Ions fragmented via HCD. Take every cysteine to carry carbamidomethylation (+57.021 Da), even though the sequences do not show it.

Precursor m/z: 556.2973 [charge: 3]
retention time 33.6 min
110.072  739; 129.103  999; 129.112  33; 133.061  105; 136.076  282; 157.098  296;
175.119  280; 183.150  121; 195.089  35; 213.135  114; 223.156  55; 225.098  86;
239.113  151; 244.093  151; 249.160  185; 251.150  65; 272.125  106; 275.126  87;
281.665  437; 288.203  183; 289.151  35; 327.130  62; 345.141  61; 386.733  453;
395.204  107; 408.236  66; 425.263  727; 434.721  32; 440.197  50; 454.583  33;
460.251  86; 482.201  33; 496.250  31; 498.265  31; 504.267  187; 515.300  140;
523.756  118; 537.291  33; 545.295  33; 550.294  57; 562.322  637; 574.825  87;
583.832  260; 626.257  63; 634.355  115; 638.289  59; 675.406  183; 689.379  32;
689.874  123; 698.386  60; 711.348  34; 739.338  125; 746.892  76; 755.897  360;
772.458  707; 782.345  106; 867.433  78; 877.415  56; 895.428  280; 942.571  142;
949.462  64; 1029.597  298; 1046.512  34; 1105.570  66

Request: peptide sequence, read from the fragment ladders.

In neutral form, the 3+ precursor at m/z 556.2973 has a mass of 1665.870 Da.

y-ion ladder, read starting at the C-terminus, from H2O plus a proton (19.018):
y1 175.119: +156.101 = R
y2 288.203: +113.084 = L/I
y3 425.263: +137.060 = H
y4 562.322: +137.059 = H
y5 675.406: +113.084 = L/I
y6 772.458: +97.052 = P
y8 942.571: +170.113 = possibly A + V, or G + L/I
y9 1029.597: +87.026 = S
Difference between MH+ and the last y ion: 637.28 = a stretch that the mass alone does not identify

b series, reading in from the N-terminus, initial value a proton (1.007):
b ion 157.098: +156.091 = possibly R, or G + V
b ion 272.125: +115.027 = D
b ion 638.289: +366.164 = a stretch that the mass alone does not identify
b ion 782.345: +144.056 = possibly G + S
b ion 895.428: +113.083 = L/I
b ion 1105.570: +210.142 = possibly L/I + P

The complement of y 942.571 lies 57.03 from b 782.345: G

Combined: (156.091 Da)D(366.164 Da)SGLPLHHLR. These steps give only the mass of each gap. Mass does not tell L from I, so L stands for either.

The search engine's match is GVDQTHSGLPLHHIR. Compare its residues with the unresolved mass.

GV weighs 156.090, for the gap of 156.091.
QTH weighs 366.165, for the gap of 366.164.
Total: 1665.870 Da calculated, 1665.870 Da from the precursor.

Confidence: high
Annotated peaks: imm H at 110.072, a2 at 129.103, imm R at 129.112, b2 at 157.098, y1 at 175.119, y3++ at 213.135, internal-LH-CO at 223.156, internal-HS at 225.098, internal-TH at 239.113, internal-DQ at 244.093, internal-LH at 251.150, b3 at 272.125, internal-HH at 275.126, y4++ at 281.665, y2 at 288.203, internal-DQT-H2O at 327.130, internal-DQT at 345.141, y6++ at 386.733, internal-HSGL at 395.204, y3-NH3 at 408.236, y3 at 425.263, internal-DQTH at 482.201, y13+++ at 504.267, y9++ at 515.300, y14+++ at 537.291, y4-NH3 at 545.295, prec-H2O+++ at 550.294, y4 at 562.322, y10-H2O++ at 574.825, y10++ at 583.832, y11++ at 634.355, b6 at 638.289, y5 at 675.406, y12-H2O++ at 689.379, y12-NH3++ at 689.874, y12++ at 698.386, b14++ at 746.892, y13++ at 755.897, y6 at 772.458, b8 at 782.345, a9 at 867.433, b9-H2O at 877.415, b9 at 895.428, y8 at 942.571, y9 at 1029.597, b11 at 1105.570